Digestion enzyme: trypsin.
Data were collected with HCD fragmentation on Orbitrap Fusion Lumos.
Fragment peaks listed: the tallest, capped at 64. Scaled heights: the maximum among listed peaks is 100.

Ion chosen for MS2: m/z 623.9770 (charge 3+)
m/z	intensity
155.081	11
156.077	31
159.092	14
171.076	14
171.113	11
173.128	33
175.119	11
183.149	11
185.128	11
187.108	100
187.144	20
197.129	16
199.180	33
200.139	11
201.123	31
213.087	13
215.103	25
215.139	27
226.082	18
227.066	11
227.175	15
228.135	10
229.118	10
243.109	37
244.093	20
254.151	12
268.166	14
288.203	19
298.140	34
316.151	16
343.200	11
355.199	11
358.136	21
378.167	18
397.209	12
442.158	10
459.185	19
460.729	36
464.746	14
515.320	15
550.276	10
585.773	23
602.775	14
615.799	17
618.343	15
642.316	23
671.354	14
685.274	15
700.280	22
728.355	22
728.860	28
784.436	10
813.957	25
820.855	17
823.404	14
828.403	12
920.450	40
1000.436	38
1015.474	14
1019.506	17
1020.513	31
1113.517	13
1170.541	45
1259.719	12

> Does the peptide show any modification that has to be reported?
No, nothing to report.

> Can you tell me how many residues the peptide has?
It contains 17 residues.

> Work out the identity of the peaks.
156.077: y1 +H
550.276: y4 +HEK
1000.436: y8
1113.517: y9 +I
1170.541: y10 +G
585.773: y10^2
642.316: y11^2 +I
728.355: y13^2 +TA
215.103: b2 +DV
316.151: b3 +T
298.140: b3-H2O
397.209: b4-H2O
187.108: a2
228.135: int GIG
343.200: int TAIG
728.860: y13^2 13C

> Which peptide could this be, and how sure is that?
DVTVTAIGIGDMFHEKH - very strong, 99%

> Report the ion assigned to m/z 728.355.
You are looking at y13^2 at m/z 728.355, which corresponds to the last 13 residues (TAIGIGDMFHEKH), charge 2+.

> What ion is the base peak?
m/z 187.108 corresponds to a2, i.e. the first 2 residues (DV), charge 1+, minus CO.

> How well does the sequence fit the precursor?
Calc. m/z 623.9770, error 0.0 ppm.

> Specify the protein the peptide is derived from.
Collagen alpha-2(VI) chain (COL6A2, P12110), residues 751 to 767.